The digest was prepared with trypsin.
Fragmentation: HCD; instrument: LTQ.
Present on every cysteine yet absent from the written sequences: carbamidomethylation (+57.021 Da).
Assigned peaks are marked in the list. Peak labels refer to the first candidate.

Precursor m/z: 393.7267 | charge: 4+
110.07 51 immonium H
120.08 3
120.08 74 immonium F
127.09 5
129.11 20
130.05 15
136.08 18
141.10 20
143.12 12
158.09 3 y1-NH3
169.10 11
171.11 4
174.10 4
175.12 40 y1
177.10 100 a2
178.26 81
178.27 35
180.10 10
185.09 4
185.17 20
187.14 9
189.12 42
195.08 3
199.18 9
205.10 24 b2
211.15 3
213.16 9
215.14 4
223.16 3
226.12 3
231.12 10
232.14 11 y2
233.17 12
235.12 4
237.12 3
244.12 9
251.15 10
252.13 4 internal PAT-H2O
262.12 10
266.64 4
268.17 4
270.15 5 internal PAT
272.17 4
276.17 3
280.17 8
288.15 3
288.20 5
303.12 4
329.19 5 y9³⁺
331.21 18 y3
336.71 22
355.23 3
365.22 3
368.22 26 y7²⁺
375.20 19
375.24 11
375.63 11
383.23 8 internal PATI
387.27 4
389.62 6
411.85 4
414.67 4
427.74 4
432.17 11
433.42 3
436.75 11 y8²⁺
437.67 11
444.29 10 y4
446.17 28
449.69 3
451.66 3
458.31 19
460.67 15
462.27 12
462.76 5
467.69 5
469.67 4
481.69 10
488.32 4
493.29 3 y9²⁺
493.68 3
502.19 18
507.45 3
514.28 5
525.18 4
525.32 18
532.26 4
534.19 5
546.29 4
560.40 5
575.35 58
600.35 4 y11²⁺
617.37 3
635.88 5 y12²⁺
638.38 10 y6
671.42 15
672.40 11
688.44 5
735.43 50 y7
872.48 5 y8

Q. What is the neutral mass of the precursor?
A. The m/z less the proton mass (1.00728), all multiplied by 4, is 1570.878 Da.

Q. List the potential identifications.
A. GFPATIIHPGHIVGR
Confidence: 99%

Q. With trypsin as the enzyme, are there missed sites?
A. Missed sites: 0.

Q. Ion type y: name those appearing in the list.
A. y1, y2, y3, y4, y6, y7, y8, y9, y11 and y12.

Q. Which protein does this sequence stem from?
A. Hypothetical conserved protein (RHE_CH01793, Q2K998), residues 148 to 162.